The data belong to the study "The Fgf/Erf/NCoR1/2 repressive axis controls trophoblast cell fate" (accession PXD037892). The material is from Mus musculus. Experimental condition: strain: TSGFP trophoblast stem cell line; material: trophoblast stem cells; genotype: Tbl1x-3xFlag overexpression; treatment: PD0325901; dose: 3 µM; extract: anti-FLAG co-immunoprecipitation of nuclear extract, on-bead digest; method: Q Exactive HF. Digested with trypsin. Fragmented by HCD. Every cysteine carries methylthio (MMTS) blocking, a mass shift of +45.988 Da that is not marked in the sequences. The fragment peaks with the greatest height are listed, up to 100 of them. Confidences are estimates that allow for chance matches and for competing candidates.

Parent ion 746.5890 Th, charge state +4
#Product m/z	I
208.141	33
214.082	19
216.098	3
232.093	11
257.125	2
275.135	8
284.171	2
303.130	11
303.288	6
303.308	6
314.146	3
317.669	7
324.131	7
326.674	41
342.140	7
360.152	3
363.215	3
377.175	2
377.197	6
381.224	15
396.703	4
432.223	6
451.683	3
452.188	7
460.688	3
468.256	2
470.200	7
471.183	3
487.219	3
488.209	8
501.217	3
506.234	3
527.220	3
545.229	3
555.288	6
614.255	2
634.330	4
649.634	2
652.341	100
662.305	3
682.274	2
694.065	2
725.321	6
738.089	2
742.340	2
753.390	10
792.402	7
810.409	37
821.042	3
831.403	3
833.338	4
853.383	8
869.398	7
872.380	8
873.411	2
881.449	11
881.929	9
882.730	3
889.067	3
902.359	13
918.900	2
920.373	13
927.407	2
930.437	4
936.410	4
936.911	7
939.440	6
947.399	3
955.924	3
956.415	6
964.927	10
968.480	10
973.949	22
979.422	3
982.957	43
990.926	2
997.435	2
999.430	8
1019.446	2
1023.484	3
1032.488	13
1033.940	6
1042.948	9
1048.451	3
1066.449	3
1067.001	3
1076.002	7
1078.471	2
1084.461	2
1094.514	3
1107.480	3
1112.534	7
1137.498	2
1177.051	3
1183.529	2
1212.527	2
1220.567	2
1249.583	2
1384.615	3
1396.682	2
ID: SSGAGQGSSNSVSDTGAHGVQGSSAGTPSSPHK (confident, 99%)
Modified residues: none
Chemical formula: C117H187N41O51
Intensity explained: 79%
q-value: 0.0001
Source protein: Histone-lysine N-methyltransferase SETD5 (Setd5, Q5XJV7)
Order not shown by the fragments: S1-G3, S8-N10, G16-H18, G19-V20, H32-K33
Explained peaks: b3-H2O 214.082; internal SGA 216.098; b3 232.093; internal AGQ 257.125; a4 275.135; y2 284.171; b4 303.130; internal GAGQ 314.146; y6-H2O(2+) 317.669; y6(2+) 326.674; b5-H2O 342.140; b5 360.152; y3-H2O 363.215; y7(2+) 377.197; y3 381.224; y8-H2O(2+) 396.703; y9-H2O(2+) 432.223; y4 468.256; b6-H2O 470.200; b6-NH3 471.183; b6 488.209; internal PSSPH 506.234; b7-H2O 527.220; b7 545.229; y5 555.288; b8-H2O 614.255; y6-H2O 634.330; y6 652.341; p-NH3(4+) 742.340; y7 753.390; y8-H2O 792.402; y8 810.409; y18(2+) 831.403; b10 833.338; b20(2+) 872.380; y19-NH3(2+) 873.411; y9 881.449; y19(2+) 881.929; b11-H2O 902.359; b11 920.373; b21-H2O(2+) 927.407; y20-H2O(2+) 930.437; b21(2+) 936.410; b21(2+)+i 936.911; y20(2+) 939.440; b22-H2O(2+) 955.924; b22-NH3(2+) 956.415; b22(2+) 964.927; y10 968.480; y21-H2O(2+) 973.949; y21(2+) 982.957; b23-H2O(2+) 999.430; b12 1019.446; y22-H2O(2+) 1023.484; y22(2+) 1032.488; b24-H2O(2+) 1042.948; y23-H2O(2+) 1067.001; y23(2+) 1076.002; b25-H2O(2+) 1078.471; y12-H2O 1094.514; y12 1112.534; y15 1396.682